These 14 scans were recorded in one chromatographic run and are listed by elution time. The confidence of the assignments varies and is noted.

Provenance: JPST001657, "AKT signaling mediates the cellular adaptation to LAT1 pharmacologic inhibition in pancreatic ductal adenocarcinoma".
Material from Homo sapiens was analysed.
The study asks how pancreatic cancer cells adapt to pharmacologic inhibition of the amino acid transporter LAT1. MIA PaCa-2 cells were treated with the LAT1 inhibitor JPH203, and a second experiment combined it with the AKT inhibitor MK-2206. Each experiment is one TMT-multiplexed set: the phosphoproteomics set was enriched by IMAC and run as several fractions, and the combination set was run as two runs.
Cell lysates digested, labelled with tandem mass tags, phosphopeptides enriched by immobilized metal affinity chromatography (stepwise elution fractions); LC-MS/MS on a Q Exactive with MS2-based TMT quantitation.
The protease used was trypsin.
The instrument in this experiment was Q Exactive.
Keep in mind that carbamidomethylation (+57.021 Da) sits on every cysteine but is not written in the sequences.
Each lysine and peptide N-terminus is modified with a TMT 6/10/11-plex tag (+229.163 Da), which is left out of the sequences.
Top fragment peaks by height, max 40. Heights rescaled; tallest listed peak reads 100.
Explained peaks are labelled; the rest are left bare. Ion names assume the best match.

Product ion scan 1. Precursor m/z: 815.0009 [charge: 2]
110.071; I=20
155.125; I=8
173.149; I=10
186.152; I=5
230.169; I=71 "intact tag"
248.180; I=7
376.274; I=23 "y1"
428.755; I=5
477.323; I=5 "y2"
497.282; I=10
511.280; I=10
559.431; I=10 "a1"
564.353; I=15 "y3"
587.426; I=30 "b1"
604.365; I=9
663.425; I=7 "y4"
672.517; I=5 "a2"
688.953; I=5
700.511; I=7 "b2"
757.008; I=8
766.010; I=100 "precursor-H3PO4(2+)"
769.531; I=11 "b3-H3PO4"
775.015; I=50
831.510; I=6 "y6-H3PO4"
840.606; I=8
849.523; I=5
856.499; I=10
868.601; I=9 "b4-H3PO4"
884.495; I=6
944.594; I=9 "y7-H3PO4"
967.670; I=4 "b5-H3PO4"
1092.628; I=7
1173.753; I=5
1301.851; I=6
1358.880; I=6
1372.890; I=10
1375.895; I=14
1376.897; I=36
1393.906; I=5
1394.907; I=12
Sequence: KIS(+79.97)VVSTK - 99%
Precursor error: -0.6 ppm
Source protein: Isoform 4 of Apoptotic chromatin condensation inducer in the nucleus (ACIN1, Q9UKV3-5)
Location: 823-830

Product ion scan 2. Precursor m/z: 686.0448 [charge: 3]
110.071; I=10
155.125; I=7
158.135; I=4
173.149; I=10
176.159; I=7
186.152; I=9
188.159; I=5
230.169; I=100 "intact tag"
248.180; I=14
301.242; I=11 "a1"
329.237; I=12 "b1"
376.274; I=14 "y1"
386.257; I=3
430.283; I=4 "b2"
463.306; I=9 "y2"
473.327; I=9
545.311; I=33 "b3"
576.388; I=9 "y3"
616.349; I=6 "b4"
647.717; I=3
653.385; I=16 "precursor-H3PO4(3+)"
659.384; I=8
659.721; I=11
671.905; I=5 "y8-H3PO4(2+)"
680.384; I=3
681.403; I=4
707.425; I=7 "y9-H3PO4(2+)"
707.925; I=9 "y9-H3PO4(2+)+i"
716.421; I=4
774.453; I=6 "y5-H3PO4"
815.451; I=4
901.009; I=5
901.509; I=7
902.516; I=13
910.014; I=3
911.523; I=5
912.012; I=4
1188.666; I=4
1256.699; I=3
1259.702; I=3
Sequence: VTDAPNKS(+79.97)EISK - 99%
Precursor error: -4.7 ppm
Source protein: C-Jun-amino-terminal kinase-interacting protein 4 (SPAG9, O60271)
Location: 304-315

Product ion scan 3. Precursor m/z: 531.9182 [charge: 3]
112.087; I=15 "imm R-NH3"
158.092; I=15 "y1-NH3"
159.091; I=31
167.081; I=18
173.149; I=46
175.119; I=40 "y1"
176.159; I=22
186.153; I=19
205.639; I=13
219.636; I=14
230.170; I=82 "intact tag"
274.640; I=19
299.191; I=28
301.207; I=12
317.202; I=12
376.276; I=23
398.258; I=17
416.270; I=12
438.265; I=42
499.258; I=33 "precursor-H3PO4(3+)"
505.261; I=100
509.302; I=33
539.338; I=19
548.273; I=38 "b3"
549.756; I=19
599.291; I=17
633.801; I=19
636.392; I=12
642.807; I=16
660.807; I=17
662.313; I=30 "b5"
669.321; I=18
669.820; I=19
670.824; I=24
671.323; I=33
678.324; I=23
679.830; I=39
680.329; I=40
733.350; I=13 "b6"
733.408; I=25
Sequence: TCGGGASYS(+79.97)LRR - 45%; or TCGGGASY(+79.97)SLRR - 25%; or TCGGGAS(+79.97)YSLRR - 20%
The site of the modification is ambiguous.

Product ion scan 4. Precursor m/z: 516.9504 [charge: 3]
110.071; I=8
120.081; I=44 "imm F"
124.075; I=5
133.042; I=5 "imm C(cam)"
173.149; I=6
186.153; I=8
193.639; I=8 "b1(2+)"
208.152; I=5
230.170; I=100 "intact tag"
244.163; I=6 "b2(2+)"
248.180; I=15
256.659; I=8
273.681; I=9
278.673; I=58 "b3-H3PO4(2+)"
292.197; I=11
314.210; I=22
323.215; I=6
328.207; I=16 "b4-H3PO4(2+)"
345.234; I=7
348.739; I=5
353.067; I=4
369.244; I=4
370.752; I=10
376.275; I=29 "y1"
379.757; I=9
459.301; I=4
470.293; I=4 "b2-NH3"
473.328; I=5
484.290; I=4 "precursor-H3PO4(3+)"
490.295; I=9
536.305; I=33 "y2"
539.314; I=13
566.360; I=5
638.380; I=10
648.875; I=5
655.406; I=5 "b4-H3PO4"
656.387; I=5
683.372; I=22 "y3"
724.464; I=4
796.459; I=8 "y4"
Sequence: RTS(+79.97)VLFCK - 95%
Precursor error: -0.5 ppm
Source protein: Isoform 2 of Bromodomain-containing protein 1 (BRD1, O95696-2)
Location: 880-887

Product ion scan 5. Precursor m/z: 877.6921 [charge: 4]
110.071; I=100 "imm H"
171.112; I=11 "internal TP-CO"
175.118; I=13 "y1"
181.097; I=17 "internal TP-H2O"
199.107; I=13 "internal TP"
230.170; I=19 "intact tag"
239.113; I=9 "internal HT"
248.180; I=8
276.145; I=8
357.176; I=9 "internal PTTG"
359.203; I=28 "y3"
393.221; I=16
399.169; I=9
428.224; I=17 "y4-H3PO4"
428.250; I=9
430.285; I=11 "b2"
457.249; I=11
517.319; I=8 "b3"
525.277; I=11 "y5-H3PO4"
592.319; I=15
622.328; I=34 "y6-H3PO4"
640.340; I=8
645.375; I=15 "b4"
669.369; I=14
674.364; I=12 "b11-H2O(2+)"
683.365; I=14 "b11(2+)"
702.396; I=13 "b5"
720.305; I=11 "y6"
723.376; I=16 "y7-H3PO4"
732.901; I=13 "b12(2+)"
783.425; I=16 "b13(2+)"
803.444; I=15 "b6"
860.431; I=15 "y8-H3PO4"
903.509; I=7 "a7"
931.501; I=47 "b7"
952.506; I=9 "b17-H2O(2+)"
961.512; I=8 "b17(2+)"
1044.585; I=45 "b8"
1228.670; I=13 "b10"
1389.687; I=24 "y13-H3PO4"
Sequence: SLSQGTQLPSHVTPTTGVPTMSLHTPPS(+79.97)PSR - 98%
Precursor error: -1.1 ppm
Source protein: CCR4-NOT transcription complex subunit 2 (CNOT2, Q9NZN8)
Location: 99-129

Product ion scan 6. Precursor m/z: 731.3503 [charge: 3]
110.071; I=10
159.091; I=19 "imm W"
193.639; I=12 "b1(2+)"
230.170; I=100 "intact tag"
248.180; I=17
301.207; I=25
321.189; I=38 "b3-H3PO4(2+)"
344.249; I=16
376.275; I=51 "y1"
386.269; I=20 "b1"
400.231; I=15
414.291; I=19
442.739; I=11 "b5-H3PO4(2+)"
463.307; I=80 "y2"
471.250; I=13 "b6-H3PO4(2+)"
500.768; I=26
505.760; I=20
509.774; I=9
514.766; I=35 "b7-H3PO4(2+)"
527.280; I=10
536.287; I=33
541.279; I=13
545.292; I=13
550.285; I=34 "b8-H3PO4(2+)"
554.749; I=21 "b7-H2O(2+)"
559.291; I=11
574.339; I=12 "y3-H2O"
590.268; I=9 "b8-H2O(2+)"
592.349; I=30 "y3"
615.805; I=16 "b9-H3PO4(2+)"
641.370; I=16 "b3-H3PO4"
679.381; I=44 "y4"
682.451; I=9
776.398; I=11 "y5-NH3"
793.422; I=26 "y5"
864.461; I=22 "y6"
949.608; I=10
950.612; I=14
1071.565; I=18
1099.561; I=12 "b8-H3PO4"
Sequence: RWS(+79.97)WGGSAMANSESK - 99%
Precursor error: +0.2 ppm
Source protein: MAP7 domain-containing protein 3 (MAP7D3, Q8IWC1)
Location: 163-177

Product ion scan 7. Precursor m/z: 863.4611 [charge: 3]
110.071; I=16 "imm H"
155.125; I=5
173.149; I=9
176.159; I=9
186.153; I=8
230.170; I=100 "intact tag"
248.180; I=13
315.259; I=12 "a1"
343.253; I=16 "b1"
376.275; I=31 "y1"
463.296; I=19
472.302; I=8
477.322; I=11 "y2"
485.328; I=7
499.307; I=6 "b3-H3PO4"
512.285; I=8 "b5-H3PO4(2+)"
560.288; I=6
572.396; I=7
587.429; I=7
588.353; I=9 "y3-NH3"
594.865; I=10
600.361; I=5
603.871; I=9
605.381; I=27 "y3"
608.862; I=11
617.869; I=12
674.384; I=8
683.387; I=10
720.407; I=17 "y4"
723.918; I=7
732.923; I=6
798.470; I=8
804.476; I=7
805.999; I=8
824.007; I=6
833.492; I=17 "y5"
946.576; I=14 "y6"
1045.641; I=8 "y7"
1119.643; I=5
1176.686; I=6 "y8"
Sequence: ISS(+79.97)KS(+79.97)PGHMVILDQTK - 55%; or IS(+79.97)SKS(+79.97)PGHMVILDQTK - 30%
The site of the modification is ambiguous.
Source protein: SAFB-like transcription modulator (SLTM, Q9NWH9)
Location: 549-564

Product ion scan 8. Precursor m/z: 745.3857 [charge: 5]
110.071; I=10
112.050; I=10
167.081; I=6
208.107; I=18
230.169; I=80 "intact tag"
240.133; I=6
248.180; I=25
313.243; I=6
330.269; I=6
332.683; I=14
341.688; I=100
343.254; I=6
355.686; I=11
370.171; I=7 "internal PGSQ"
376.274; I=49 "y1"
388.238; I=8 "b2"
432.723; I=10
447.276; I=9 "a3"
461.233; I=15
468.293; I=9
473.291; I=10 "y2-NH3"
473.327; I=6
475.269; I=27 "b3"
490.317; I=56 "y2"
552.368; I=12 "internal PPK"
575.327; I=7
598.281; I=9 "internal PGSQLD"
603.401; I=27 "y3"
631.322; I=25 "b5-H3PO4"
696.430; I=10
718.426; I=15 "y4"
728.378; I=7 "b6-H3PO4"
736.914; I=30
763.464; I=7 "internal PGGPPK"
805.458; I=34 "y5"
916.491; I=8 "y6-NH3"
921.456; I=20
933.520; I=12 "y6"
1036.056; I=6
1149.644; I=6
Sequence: TGSSS(+79.97)PPGGPPKPGSQLDSM(+15.99)LGSLQSDLNK - 60%; or TGSS(+79.97)SPPGGPPKPGSQLDSM(+15.99)LGSLQSDLNK - 25%; or other - 15%
The site of the modification is ambiguous.
Source protein: Paxillin (PXN, P49023)
Location: 318-347

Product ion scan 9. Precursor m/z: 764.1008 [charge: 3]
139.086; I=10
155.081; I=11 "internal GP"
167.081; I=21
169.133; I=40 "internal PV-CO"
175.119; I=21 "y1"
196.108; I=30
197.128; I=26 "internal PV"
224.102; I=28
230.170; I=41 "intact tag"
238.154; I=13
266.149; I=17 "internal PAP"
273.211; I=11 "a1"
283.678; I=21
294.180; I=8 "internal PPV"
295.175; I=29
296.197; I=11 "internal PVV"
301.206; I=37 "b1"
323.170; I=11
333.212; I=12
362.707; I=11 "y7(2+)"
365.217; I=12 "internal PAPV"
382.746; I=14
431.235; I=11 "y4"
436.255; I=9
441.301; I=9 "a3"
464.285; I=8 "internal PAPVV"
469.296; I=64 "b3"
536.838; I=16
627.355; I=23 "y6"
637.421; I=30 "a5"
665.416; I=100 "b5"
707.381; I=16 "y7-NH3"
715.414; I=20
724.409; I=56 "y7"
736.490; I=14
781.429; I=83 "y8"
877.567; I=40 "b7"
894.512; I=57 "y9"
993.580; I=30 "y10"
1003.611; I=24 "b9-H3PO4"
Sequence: APAPVVLGS(+79.97)PVVLGPPVGQAR - 99%
Precursor error: -0.3 ppm
Source protein: Zinc finger protein 574 (ZNF574, Q6ZN55)
Location: 156-176

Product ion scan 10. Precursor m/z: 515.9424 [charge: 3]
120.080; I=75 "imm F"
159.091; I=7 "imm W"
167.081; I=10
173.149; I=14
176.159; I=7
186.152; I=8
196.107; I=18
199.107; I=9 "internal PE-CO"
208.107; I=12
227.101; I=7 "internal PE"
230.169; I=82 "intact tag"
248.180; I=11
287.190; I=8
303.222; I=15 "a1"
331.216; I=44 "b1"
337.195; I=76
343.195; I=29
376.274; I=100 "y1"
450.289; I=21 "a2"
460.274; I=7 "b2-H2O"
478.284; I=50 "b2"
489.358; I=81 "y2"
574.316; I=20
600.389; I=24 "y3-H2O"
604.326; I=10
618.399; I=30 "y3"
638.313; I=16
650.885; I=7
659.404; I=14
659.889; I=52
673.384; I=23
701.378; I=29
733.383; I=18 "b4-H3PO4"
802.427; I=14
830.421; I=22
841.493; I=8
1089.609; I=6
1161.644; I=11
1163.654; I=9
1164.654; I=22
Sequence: TFWS(+79.97)PELK - 99%
Precursor error: +0.5 ppm

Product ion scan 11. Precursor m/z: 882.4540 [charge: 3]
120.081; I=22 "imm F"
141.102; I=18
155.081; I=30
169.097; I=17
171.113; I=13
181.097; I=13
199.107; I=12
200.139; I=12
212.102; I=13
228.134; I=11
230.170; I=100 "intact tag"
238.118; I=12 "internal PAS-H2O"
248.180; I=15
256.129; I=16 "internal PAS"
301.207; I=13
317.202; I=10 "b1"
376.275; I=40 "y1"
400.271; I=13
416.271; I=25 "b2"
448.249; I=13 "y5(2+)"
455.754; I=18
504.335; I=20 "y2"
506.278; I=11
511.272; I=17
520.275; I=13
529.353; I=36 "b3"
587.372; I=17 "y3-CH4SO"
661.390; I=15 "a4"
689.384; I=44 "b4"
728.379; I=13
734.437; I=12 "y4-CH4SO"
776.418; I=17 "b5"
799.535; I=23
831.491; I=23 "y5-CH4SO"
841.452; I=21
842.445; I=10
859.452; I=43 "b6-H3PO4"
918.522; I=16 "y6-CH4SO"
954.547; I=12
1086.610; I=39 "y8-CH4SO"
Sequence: SVLCST(+79.97)PTINIPASPFM(+15.99)QK - 75%; or SVLCSTPTINIPAS(+79.97)PFM(+15.99)QK - 15%
The site of the modification is ambiguous.
Source protein: Lymphokine-activated killer T-cell-originated protein kinase (PBK, Q96KB5)
Location: 19-37

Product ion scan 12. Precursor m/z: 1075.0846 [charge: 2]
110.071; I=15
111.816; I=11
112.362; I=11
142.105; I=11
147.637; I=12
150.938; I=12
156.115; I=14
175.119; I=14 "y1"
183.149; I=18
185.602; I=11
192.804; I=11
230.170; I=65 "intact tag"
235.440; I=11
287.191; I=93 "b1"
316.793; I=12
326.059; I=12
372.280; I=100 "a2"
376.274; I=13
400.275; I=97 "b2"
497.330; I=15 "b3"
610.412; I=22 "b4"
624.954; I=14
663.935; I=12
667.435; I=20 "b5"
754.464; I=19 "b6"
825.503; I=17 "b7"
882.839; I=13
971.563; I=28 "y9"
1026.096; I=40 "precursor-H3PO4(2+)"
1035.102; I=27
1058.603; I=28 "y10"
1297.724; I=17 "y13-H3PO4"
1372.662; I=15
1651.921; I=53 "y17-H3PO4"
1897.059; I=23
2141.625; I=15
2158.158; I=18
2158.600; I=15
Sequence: GLPLGSAVS(+79.97)SPVLFSPVGR - 85%; or GLPLGSAVSS(+79.97)PVLFSPVGR - 10%
The site of the modification is ambiguous.
Precursor error: -0.0 ppm
Source protein: Nuclear pore complex protein Nup133 (NUP133, Q8WUM0)
Location: 36-54

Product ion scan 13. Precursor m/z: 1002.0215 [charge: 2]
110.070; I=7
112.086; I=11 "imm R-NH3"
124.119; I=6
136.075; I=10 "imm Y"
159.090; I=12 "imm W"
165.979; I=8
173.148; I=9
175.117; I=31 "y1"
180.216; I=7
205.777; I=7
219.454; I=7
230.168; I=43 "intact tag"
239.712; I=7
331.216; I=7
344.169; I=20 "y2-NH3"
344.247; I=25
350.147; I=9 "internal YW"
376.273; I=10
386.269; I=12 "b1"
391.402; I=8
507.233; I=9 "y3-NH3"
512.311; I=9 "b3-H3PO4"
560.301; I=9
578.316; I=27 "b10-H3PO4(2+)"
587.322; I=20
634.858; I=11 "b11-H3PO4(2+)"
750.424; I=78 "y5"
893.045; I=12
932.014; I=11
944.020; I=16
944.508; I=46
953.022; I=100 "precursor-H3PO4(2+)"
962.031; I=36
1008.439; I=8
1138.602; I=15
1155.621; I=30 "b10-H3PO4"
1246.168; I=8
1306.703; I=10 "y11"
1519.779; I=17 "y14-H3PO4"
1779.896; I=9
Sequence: RGS(+79.97)SGSVVVDLLYWR - 55%; or RGSS(+79.97)GSVVVDLLYWR - 40%
The site of the modification is ambiguous.
Source protein: Isoform B of Reticulon-4 (RTN4, Q9NQC3-2)
Location: 179-193

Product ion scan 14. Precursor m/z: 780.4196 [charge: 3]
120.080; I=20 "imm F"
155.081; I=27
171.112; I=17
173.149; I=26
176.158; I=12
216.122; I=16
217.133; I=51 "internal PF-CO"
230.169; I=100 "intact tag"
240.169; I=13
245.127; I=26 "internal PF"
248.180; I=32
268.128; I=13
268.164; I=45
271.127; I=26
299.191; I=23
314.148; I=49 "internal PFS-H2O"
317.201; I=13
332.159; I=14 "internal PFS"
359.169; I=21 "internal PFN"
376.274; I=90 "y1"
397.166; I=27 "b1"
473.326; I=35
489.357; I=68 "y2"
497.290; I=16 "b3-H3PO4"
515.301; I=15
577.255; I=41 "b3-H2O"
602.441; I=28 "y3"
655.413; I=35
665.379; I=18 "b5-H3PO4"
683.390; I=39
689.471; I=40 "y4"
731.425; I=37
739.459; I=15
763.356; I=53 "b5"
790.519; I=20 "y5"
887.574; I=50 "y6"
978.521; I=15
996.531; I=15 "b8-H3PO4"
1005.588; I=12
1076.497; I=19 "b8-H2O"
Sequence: S(+79.97)PTPAPFSPFNPTSLIK - 50%; or SPTPAPFS(+79.97)PFNPTSLIK - 35%; or SPT(+79.97)PAPFSPFNPTSLIK - 10%
The site of the modification is ambiguous.
Source protein: ETS-related transcription factor Elf-4 (ELF4, Q99607)
Location: 641-657